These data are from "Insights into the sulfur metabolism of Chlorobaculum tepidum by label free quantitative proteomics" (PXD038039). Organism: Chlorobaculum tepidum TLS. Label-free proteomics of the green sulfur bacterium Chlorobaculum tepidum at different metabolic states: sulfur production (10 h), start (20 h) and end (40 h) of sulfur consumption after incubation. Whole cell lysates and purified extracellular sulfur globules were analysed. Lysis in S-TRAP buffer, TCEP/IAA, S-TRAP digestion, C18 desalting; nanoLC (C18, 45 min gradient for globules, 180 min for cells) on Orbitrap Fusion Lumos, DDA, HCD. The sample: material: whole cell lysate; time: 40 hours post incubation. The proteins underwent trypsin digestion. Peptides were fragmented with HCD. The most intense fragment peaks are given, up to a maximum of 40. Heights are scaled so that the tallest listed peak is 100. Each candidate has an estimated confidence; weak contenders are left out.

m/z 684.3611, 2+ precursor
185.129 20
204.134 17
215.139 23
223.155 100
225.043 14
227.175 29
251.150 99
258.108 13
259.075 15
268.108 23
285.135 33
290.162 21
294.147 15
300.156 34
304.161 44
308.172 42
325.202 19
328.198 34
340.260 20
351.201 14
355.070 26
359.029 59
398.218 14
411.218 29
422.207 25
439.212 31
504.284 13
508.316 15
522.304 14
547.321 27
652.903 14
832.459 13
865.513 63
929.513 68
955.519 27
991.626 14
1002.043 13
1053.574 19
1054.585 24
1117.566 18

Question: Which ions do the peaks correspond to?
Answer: y2 204.134; y4 422.207; y8 832.459; y9 929.513; y11 1117.566; b2 251.150; b3 308.172; b4 439.212; y9-CH4SO 865.513; y11-CH4SO 1053.574; b3-H2O 290.162; a2 223.155; a4 411.218; int PPTLV 508.316; y11-CH4SO isotope 1054.585

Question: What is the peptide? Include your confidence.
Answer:
- HLGMPPTLVM(+15.99)AGK (99%)

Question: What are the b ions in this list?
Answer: b2, b3 and b4.

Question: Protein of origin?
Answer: Sulfide dehydrogenase, flavoprotein subunit, putative (CT1025, Q8KDM1), residues 393 to 405.

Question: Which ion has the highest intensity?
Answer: m/z 223.155, ion a2, the first 2 residues (HL), charge 1+, minus CO.

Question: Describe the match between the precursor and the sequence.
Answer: Calculation gives m/z 684.3623, hence an error of -1.8 ppm.